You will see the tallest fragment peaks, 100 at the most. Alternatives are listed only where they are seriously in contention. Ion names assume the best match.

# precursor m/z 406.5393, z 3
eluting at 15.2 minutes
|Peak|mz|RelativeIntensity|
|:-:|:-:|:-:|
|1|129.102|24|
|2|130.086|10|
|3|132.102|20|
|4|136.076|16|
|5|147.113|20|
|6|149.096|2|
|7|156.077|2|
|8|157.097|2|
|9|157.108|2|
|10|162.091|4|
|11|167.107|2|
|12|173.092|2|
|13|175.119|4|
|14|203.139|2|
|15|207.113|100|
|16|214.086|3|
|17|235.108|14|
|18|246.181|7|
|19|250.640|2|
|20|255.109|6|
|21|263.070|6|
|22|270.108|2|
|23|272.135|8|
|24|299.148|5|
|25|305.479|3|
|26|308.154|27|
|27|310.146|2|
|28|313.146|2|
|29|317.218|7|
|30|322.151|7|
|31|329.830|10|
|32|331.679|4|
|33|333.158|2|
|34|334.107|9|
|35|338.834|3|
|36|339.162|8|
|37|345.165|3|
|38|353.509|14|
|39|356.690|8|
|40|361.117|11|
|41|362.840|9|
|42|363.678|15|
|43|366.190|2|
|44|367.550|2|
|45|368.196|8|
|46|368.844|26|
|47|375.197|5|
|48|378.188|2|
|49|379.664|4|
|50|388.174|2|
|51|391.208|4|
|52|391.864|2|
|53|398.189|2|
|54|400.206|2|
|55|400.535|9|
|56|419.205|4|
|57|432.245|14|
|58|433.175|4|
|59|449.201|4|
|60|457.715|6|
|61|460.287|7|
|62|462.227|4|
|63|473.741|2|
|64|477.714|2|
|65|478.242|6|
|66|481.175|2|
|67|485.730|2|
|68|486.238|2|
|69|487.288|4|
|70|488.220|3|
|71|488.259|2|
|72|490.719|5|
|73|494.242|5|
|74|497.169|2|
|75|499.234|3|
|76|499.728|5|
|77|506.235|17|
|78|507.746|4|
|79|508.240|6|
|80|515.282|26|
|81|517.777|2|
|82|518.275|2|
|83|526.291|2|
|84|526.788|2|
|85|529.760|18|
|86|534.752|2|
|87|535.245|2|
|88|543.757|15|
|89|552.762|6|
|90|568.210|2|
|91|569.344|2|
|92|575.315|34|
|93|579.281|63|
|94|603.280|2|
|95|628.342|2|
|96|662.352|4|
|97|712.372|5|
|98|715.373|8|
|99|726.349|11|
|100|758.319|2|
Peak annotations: y1 = 132.102 | y2 = 203.139 | y4 = 460.287 | y5 = 575.315 | y6 = 712.372 | y6²⁺ = 356.690 | y7²⁺ = 400.206 | y8²⁺ = 473.741 | y9³⁺ = 368.196 | b2 = 272.135 | b3 = 419.205 | b4 = 506.235 | b5²⁺ = 322.151 | b6 = 758.319 | b6²⁺ = 379.664 | b7²⁺ = 457.715 | b8²⁺ = 508.240 | b9²⁺ = 543.757 | b2-NH3 = 255.109 | b4-H2O = 488.220 | b5-H2O²⁺ = 313.146 | b7-NH3²⁺ = 449.201 | b8-H2O²⁺ = 499.234 | b8-NH3²⁺ = 499.728 | b9-H2O²⁺ = 534.752 | b9-NH3²⁺ = 535.245 | a3 = 391.208 | a4 = 478.242 | prec-H2O³⁺ = 400.535
Assignment: DRFSHDRTAL
Assignment confidence: very high, 99%
Mods: none
Elemental formula: C51H80N18O17
Matched intensity: 25%
Backbone bonds with an ion: 9 of 9
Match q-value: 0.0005
Protein: Ubiquitin carboxyl-terminal hydrolase 42 (USP42, Q9H9J4)
Organism: Homo sapiens
Precursor neutral mass: 1216.596 Da

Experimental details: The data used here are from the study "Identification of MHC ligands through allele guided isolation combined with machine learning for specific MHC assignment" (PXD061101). Organism: Homo sapiens. The study tests how the acetonitrile concentration used to elute MHC class I ligands from C18 cartridges changes which ligands are recovered, including modified peptides and allele-specific ligands. Immunoprecipitated MHC eluates from one cell line lysate were split and eluted with 5%, 20%, 35%, 50% acetonitrile or a sequential mix. The data also support a new MHC class I ligand prediction algorithm. Recorded for this sample: strain: LP-1; material: cell line MHC class I immunopeptides; extract: 35% acetonitrile C18 elution. The peptides went into the measurement without being digested by a protease. Recorded with HCD fragmentation (instrument: Q Exactive).